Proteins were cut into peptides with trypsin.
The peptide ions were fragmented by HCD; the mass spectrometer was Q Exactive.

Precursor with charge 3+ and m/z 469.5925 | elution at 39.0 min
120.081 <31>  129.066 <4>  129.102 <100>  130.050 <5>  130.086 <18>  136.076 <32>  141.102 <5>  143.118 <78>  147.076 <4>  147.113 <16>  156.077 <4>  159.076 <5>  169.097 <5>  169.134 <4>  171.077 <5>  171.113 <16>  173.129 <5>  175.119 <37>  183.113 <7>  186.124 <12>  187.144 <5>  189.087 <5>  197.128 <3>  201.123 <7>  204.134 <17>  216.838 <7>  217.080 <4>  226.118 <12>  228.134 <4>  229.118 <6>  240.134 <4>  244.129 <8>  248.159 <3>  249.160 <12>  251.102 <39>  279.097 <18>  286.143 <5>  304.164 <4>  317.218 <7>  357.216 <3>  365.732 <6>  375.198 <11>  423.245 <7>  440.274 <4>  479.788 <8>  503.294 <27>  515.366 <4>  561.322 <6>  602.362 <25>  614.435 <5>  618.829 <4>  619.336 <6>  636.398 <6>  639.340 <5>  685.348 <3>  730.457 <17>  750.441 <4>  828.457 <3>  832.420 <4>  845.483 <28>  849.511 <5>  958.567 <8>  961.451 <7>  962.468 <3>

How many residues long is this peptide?
It contains 12 residues.

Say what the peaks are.
y1	175.119
y2	304.164
y3	375.198
y4	503.294
y5	602.362
y6	730.457
y6^2+	365.732
y7	845.483
y7^2+	423.245
y8	958.567
y8^2+	479.788
y9^2+	561.322
y10^2+	618.829
b2	171.113
b3	286.143
y6-NH3^2+	357.216
y7-NH3	828.457
a2	143.118
int LD-CO	201.123
int LD	229.118
int DK	244.129
int DY-CO	251.102
int DY	279.097
imm. Y	136.076
y10^2+ isotope	619.336

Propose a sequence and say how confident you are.
GLDYIDKVKAER (confidence 0.99)